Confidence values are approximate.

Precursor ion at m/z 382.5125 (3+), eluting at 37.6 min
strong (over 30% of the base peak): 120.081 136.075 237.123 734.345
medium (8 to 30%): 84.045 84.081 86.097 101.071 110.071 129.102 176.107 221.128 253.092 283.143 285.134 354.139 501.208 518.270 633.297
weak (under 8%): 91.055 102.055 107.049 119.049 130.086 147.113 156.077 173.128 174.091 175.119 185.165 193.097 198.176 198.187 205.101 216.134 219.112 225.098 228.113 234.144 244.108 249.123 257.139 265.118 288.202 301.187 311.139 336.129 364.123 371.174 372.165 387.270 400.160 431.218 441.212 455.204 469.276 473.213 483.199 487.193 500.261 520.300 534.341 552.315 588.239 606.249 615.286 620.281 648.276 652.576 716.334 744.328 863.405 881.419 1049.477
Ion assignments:
y1 +K: 147.113
y2 +S: 234.144
y4 +HF: 518.270
y5 +D: 633.297
y6 +T: 734.345
y7 +F: 881.419
y7^2: 441.212
b2 +TY: 265.118
y1-18: 129.102
y1-17: 130.086
y2-18: 216.134
y4-18: 500.261
y5-18: 615.286
y6-18: 716.334
y7-18: 863.405
a2: 237.123
FT-28 internal: 221.128
DH-28 internal: 225.098
FT internal: 249.123
DH internal: 253.092
HF-28 internal: 257.139
YF-28 internal: 283.143
HF internal: 285.134
YF internal: 311.139
TDH-18 internal: 336.129
TDH internal: 354.139
HFS internal: 372.165
DHF internal: 400.160
DHFS internal: 487.193
FTDH internal: 501.208
K-17 immonium: 84.081
H immonium: 110.071
F immonium: 120.081
Y immonium: 136.075
Potential peptides:
  TYFTDHFSK - 99%
Mods: none
Calculated monoisotopic mass: 1144.5189 Da
Precursor mass error: -2.8 ppm
Intensity explained: 76%
Cleavages seen: 6 of 8
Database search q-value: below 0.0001
From protein: Cytochrome c oxidase subunit 6A1, mitochondrial (G4VFB1)
Protein positions: 86-94
Species: Schistosoma mansoni
Precursor neutral mass: 1144.516 Da
Order taken from the database: T1-Y2, H6-F7

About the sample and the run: Derived from Schistosoma mansoni. Sample details: material: esophageal fragment of adult worm; time: adult, 45 days after mouse infection. Protease for the digest: trypsin. Recorded on Q Exactive HF.